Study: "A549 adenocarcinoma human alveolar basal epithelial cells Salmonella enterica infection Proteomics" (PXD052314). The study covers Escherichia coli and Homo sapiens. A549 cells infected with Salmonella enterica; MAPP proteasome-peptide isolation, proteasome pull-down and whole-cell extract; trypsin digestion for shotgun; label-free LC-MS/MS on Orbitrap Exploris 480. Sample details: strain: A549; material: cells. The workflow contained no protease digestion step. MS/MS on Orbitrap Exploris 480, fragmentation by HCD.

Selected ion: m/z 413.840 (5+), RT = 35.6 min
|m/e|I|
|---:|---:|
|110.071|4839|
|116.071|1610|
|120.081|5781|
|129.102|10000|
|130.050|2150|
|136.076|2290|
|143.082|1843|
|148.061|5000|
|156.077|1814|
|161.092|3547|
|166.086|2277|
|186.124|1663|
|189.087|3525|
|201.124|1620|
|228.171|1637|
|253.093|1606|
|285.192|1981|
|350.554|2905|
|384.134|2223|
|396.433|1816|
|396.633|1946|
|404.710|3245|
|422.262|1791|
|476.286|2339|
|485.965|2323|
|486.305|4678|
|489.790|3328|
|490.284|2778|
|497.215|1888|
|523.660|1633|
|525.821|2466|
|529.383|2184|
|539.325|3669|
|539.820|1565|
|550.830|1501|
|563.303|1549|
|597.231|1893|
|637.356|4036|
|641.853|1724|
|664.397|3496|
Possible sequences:
1. HDMILKNIEKIKRPRSS	0.99
Modified residues: none | Monoisotopic mass: 2064.1626 Da | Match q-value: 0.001 | Taxon: Homo sapiens | Precursor neutral mass: 2064.164 Da | Stretches of unproven order: H1-D2, N7-I8, I11-S17
Fragment matches: 422.262 [y7++]; 486.305 [y8++]; 550.830 [y9++]; 664.397 [y11++]; 485.965 [y12+++]; 523.660 [y13+++]; 253.093 [b2]; 384.134 [b3]; 497.215 [b4]; 110.071 [imm H]